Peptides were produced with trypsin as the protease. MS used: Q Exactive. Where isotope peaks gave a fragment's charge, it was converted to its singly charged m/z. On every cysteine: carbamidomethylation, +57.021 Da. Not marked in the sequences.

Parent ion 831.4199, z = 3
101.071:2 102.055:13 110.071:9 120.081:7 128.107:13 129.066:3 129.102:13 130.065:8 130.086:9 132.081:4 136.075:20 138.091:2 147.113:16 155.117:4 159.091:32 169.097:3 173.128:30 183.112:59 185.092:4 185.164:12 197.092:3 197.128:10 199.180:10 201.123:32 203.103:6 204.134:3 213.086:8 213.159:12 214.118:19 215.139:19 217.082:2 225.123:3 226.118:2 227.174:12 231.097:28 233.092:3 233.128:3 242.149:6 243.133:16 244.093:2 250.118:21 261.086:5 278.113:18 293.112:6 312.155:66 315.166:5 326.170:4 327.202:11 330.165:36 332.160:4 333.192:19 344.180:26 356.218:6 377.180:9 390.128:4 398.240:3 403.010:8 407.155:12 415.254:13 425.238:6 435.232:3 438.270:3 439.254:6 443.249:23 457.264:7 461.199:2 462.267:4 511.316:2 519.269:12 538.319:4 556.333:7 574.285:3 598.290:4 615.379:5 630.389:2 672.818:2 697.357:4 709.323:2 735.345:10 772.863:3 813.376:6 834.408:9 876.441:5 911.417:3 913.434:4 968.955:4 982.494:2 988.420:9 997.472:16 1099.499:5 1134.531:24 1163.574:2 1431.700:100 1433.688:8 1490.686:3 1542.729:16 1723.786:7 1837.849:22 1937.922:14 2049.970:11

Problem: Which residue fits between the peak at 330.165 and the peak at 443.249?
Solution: The interval measures 113.084 and matches leucine or isoleucine (L/I), residue mass 113.084.

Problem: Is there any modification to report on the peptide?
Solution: No, nothing to report.

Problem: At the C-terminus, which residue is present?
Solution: That is lysine (K).

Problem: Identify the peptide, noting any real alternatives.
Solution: VTEILVNYEPSLHYVSEWWK (firm, 99%)

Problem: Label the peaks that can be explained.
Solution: y(11)+ at 1431.70, b(3)-H2O+ at 312.16, b(2)-H2O+ at 183.11, b(3)+ at 330.17, immonium W at 159.09, b(2)+ at 201.12, a(2)+ at 173.13, int TE at 231.10, int TEI at 344.18, y(8)+ at 1134.53, b(4)+ at 443.25, y(14)+ at 1837.85, int NY-CO at 250.12, immonium Y at 136.08, int VN at 214.12, int EI-CO at 215.14, y(2)+ at 333.19, int NY at 278.11, int EI at 243.13, y(12)-H2O+ at 1542.73, y(7)+ at 997.47, y(1)+ at 147.11, immonium E at 102.06, a(4)+ at 415.25, y(1)-H2O+ at 129.10, int NYE at 407.16, int LV-CO at 185.16, int IL at 227.17, int LV at 213.16, y(3)+ at 519.27, int LVN at 327.20, y(5)+ at 735.35, int IL-CO at 199.18, immonium H at 110.07, y(6)+ at 834.41, y(1)-NH3+ at 130.09, int VNY at 377.18, int TE-H2O at 213.09, b(5)+ at 556.33, int TEIL at 457.26, y(13)+ at 1723.79, int EIL at 356.22, int YE at 293.11, b(4)-H2O+ at 425.24, int TE-CO at 203.10, b(5)-H2O+ at 538.32, int TEI-H2O at 326.17, y(15)++ at 968.96, int PS at 185.09, int EI-H2O at 225.12, int PSLH at 435.23, int SE at 217.08

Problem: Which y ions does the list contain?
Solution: y1, y2, y3, y5, y6, y7, y8, y11, y13, y14 and y15.

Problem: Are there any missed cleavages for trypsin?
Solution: There are none.

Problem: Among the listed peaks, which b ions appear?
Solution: b2, b3, b4 and b5.